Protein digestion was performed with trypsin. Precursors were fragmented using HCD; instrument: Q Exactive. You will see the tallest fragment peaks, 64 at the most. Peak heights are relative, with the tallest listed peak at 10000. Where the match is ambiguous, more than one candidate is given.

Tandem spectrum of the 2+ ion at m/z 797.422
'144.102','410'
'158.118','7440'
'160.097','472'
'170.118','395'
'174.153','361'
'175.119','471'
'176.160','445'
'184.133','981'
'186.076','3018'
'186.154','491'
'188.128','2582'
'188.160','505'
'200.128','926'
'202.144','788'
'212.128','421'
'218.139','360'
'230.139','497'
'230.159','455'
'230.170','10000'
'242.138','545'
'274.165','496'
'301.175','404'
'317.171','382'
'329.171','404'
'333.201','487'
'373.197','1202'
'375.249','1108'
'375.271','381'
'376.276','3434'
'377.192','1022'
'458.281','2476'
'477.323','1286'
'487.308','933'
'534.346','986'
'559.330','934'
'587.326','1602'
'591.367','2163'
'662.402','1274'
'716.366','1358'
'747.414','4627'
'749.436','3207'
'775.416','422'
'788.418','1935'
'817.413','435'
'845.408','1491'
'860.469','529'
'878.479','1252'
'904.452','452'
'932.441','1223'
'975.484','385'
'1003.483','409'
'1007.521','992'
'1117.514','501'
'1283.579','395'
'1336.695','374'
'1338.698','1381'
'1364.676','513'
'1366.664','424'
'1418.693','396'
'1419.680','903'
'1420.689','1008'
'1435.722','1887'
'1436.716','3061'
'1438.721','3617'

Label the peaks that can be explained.
tag ion = 230.170 | y1 = 376.276 | b1 = 458.281 | y2 = 477.323 | y3 = 534.346 | a2 = 559.330 | b2 = 587.326 | y4 = 591.367 | y5 = 662.402 | b3 = 716.366 | y6 = 749.436 | precursor-H2O²⁺ = 788.418 | a4 = 817.413 | b4 = 845.408 | y7-H2O = 860.469 | y7 = 878.479 | a5 = 904.452 | b5 = 932.441 | a6 = 975.484 | b6 = 1003.483 | y8 = 1007.521 | b8 = 1117.514

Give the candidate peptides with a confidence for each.
[+229.1629]-K[+100.0160]EEESAGGTK[+229.1629] (prob. 90%)